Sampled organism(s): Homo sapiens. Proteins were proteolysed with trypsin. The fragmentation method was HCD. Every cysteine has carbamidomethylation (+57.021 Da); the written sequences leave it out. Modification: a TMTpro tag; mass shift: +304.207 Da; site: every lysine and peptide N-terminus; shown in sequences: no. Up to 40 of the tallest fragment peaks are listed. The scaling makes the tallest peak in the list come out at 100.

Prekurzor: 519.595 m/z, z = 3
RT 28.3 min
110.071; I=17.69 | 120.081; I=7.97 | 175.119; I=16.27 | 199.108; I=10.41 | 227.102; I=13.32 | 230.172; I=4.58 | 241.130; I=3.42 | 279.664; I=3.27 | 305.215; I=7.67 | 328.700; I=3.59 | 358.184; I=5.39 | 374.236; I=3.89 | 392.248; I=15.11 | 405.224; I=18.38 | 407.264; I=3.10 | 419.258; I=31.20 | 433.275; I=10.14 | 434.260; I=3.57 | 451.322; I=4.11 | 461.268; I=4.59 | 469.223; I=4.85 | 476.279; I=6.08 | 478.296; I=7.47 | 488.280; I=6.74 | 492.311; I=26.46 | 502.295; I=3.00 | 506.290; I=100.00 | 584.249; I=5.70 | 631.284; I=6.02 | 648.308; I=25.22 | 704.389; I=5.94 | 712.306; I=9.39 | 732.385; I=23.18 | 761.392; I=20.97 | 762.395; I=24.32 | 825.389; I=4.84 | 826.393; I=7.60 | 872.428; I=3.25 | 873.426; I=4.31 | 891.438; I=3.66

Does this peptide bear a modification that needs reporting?
Yes, this peptide has oxidation on M9.

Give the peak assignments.
175.12 y1, 469.22 y3, 584.25 y4, 712.31 y5, 825.39 y6, 392.25 b1, 506.29 b2, 732.39 b4, 405.22 y3-CH4SO, 648.31 y5-CH4SO, 761.39 y6-CH4SO, 488.28 b2-H2O, 478.30 a2, 704.39 a4, 199.11 internal-PE-CO, 227.10 internal-PE, 120.08 imm F, 305.22 whole tag

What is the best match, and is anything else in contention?
#1 SNPEIQDFM[Oxidation]R, confident

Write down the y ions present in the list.
y1, y3, y4, y5 and y6.

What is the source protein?
Beta-hexosaminidase subunit alpha (HEXA, P06865), residues 331 to 340.